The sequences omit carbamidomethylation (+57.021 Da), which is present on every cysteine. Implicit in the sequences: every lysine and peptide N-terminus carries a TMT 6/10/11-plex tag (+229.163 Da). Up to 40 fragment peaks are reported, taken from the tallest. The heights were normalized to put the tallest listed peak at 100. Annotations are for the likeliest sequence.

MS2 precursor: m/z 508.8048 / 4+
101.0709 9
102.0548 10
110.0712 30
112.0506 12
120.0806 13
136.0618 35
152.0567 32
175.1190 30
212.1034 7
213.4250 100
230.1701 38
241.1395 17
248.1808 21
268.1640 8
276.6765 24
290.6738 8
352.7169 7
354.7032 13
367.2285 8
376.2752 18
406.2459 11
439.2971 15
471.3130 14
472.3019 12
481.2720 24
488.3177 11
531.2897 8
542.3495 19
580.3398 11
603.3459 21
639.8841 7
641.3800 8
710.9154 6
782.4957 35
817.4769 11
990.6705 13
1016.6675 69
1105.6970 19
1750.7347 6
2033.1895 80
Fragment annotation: 376.2752 y1, 439.2971 y4²⁺, 990.6705 y5, 1105.6970 y6, 471.3130 b2, 542.3495 b3, 101.0709 Imm-Q, 102.0548 Imm-E, 230.1701 whole tag
Possible peptides:
  LQAANAEDIKSGK [strong]
Modified residues: only the fixed ones; Elemental formula: C80[13C]12H157N20[15N]3O27; Precursor mass error: -1.6 ppm; Backbone bonds with an ion: 6 of 12; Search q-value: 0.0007; Protein: Nucleobindin-1 (NUCB1, Q02818); Taxon: Homo sapiens; Stretches of unproven order: L1-Q2, A4-E7, K10-G12

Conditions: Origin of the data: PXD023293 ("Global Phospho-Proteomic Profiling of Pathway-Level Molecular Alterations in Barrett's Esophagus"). Biological source: Homo sapiens. Recorded for this sample: material: esophageal biopsy; multiplexed: Barrett's esophagus, paired adjacent normal and non-Barrett's control biopsies. Digestion protease: trypsin. Note that the instrument was Q Exactive HF-X. Where isotope peaks gave a fragment's charge, it was converted to its singly charged m/z.